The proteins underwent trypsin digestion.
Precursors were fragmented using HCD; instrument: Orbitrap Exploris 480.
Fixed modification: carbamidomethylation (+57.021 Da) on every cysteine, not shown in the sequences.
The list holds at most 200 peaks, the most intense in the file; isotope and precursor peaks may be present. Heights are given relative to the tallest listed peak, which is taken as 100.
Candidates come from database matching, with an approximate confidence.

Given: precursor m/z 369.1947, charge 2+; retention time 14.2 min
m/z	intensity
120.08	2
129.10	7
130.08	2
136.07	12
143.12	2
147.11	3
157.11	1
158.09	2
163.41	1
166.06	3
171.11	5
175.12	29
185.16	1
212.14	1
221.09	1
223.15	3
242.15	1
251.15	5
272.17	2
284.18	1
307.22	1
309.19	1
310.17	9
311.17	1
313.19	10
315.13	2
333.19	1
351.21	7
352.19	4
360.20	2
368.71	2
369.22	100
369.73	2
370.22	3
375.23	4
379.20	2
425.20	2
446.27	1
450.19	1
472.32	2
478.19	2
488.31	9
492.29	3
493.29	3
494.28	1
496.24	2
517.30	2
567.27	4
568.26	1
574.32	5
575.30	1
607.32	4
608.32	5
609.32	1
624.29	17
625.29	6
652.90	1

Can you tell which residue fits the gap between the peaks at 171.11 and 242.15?
The spacing of 71.04 matches alanine (A), whose residue mass is 71.04.

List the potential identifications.
LGAADYK [0.99]

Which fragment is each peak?
- y1+ +K, 147.11
- y2+ +Y, 310.17
- y3+ +D, 425.20
- y4+ +A, 496.24
- y5+ +A, 567.27
- y6+ +G, 624.29
- b2+ +LG, 171.11
- b3+ +A, 242.15
- y1-H2O+, 129.10
- y1-NH3+, 130.08
- a2+, 143.12
- int(GAAD), 315.13
- Imm-Y, 136.07
- y2+ iso1, 311.17
- y6+ iso1, 625.29

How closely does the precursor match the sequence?
The error is -1.0 ppm, given a calculated m/z of 369.1951.

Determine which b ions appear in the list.
b2 and b3.

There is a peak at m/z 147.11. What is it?
Ion y1+ is the peak at m/z 147.11: the last residue (K), charge 1+.